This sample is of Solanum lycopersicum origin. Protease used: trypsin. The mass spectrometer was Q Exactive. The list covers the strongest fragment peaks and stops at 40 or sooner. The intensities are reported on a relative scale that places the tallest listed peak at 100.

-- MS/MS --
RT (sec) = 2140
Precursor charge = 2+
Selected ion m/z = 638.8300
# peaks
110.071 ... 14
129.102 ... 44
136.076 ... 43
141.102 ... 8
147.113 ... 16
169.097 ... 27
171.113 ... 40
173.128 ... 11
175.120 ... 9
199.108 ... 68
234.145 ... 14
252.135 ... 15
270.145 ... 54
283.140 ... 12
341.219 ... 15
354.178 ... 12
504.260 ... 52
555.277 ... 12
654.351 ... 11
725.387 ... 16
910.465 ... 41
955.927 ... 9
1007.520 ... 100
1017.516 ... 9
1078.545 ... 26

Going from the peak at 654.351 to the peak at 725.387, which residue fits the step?
The gap equals 71.036 and corresponds to alanine (A), which has a residue mass of 71.037.

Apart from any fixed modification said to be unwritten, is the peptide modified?
No, none.

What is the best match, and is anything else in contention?
TPAPGQAVYSASK - 99%

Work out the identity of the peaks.
1007.520 y(10), 199.108 b(2), 270.145 b(3), 504.260 y(10) 2+, 129.102 y(1)-H2O, 136.076 Imm-Y, 910.465 y(9), 171.113 a(2), 169.097 internal PA, 1078.545 y(11), 725.387 y(7), 147.113 y(1), 252.135 b(3)-H2O, 234.145 y(2), 283.140 internal PGQ, 555.277 y(5), 354.178 internal APGQ, 654.351 y(6), 141.102 internal PA-CO